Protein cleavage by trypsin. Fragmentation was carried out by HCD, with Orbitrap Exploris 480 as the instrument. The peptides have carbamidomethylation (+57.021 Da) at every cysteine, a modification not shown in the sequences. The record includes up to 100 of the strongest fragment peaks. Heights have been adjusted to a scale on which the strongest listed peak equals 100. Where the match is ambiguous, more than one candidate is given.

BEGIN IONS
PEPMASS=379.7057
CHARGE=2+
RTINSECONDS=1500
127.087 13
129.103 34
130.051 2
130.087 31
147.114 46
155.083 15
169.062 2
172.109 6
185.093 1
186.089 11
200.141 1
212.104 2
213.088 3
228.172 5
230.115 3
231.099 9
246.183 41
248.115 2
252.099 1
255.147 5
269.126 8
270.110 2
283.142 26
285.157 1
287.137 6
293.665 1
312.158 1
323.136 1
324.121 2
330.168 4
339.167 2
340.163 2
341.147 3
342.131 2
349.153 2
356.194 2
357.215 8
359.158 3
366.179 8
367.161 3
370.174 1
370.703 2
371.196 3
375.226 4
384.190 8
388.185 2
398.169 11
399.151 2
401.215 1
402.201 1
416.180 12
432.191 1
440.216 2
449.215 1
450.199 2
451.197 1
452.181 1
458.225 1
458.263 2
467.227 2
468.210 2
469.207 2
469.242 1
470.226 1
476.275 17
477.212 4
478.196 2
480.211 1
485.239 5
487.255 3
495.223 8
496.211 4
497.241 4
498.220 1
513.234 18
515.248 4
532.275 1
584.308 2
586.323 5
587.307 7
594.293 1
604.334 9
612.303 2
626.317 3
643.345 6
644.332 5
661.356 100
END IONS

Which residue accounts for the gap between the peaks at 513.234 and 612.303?
The spacing comes out at 99.069. That corresponds to valine (V), residue mass 99.068.

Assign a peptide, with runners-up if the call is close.
PGQTEVK, 99%

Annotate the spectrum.
127.087: a2, 129.103: y1-H2O, 130.087: y1-NH3, 147.114: y1, 155.083: b2, 186.089: internal GQ, 212.104: internal QT-H2O, 213.088: internal TE-H2O, 228.172: y2-H2O, 230.115: internal QT, 231.099: internal TE, 246.183: y2, 255.147: a3, 269.126: internal GQT-H2O, 283.142: b3, 287.137: internal GQT, 293.665: y5-H2O++, 312.158: internal TEV-H2O, 330.168: internal TEV, 341.147: internal QTE-H2O, 356.194: a4, 357.215: y3-H2O, 359.158: internal QTE, 366.179: b4-H2O, 367.161: b4-NH3, 370.703: p-H2O++, 371.196: p-NH3++, 375.226: y3, 384.190: b4, 416.180: internal GQTE, 458.225: internal QTEV, 458.263: y4-H2O, 476.275: y4, 485.239: a5, 495.223: b5-H2O, 496.211: b5-NH3, 513.234: b5, 584.308: a6, 586.323: y5-H2O, 587.307: y5-NH3, 594.293: b6-H2O, 604.334: y5, 612.303: b6, 643.345: y6-H2O, 644.332: y6-NH3, 661.356: y6